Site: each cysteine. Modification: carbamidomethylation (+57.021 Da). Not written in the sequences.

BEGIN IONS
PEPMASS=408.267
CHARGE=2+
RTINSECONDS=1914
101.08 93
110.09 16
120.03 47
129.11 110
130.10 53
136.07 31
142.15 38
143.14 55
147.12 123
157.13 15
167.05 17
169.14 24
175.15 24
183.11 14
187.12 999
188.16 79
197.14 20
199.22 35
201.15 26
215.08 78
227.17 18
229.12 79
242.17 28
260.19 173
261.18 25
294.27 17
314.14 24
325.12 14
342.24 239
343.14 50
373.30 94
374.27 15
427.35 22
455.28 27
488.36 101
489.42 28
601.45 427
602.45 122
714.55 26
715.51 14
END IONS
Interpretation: TIIDILK
ID confidence: 40%
Other contenders: TLLDILK (confidence 40%); LTLDLLK (confidence 20%)
Observed mass: 814.519 Da
Assigned peaks (best match):
147.12	y1
260.19	y2
373.30	y3
488.36	y4
601.45	y5
714.55	y6
215.08	b2
129.11	y1-H2O
242.17	y2-H2O
197.14	b2-H2O
187.12	a2
374.27	y3 13C
489.42	y4 13C
602.45	y5 13C
715.51	y6 13C

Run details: Source species: Nitrosopumilus maritimus SCM1. The sample: strain: SCM1; material: whole cells; medium: trace metal clean medium with 1 mM ammonia. The digesting enzyme was trypsin. The measurements were made on Orbitrap Fusion. Fragment tolerance: 0.5 m/z.